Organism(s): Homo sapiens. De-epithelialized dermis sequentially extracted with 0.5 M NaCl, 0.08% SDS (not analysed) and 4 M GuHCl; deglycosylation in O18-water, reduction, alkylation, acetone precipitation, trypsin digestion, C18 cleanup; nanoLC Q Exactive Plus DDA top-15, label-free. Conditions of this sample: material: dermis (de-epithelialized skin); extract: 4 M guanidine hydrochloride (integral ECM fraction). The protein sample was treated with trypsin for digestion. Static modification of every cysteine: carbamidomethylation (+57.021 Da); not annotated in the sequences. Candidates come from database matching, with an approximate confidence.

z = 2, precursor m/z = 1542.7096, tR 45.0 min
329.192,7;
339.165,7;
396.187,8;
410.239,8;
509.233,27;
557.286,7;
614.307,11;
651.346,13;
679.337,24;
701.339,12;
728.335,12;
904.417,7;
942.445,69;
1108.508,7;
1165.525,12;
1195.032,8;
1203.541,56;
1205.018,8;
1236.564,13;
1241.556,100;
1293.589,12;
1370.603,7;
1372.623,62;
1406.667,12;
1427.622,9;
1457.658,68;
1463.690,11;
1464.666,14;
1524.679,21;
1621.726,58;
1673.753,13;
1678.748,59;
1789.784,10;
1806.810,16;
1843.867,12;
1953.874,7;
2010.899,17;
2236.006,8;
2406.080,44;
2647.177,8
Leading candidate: GLP[Oxidation]GPP[Oxidation]GAP[Oxidation]GPQGFQGPPGEP[Oxidation]GEP[Oxidation]GASGPMGPR
Estimated confidence: 70%
Close rivals: none of these - 30%
Neutral mass: 3083.405 Da
Interpreted peaks:
1241.556,y13
942.445,y10
1457.658,y31++
1372.623,y29++
1678.748,y18
1621.726,y17
1203.541,y25++
2406.080,y25
509.233,internal P[Oxidation]GPP[Oxidation]GA
679.337,b8
1524.679,y16
2010.899,y21
1806.810,y19
651.346,a8
1406.667,b15
1843.867,b20
701.339,y7
1463.690,b16
614.307,y6
1789.784,y19-NH3
1427.622,y15
1195.032,y25-NH3++
2236.006,y23
2647.177,y28
396.187,internal P[Oxidation]GPQ
329.192,y3
557.286,y5
1370.603,y14
339.165,internal PP[Oxidation]GA
1953.874,y20